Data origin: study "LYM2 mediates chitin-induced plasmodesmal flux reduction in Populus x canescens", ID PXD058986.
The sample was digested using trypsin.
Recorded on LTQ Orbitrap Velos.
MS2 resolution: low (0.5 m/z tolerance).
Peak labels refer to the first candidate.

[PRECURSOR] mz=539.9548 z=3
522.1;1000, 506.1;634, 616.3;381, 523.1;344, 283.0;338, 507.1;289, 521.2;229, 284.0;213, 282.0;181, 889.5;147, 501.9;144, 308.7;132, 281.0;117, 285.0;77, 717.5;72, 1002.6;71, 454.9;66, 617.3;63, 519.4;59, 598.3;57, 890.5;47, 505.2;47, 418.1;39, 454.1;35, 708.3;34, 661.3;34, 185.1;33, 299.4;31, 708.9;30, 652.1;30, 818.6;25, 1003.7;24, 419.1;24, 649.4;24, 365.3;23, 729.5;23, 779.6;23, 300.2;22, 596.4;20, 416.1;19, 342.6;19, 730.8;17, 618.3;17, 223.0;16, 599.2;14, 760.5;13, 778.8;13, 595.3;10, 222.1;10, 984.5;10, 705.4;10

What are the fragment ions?
- y3+ +ENR, 418.1
- y4+ +T, 519.4
- y5+ +P, 616.3
- y5++, 308.7
- y6+ +I, 729.5
- y6++, 365.3
- y12++, 717.5
- b2+ +AI, 185.1
- b8+, 889.5
- b9+ +I, 1002.6
- b9++, 501.9
- y5-H2O+, 598.3
- y5-H2O+ M+1, 599.2
- b8+ M+1, 890.5
- b9+ M+1, 1003.7

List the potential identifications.
1. AILSEFVEIPTENR (confidence 0.99)

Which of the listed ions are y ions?
y3, y4, y5, y6 and y12.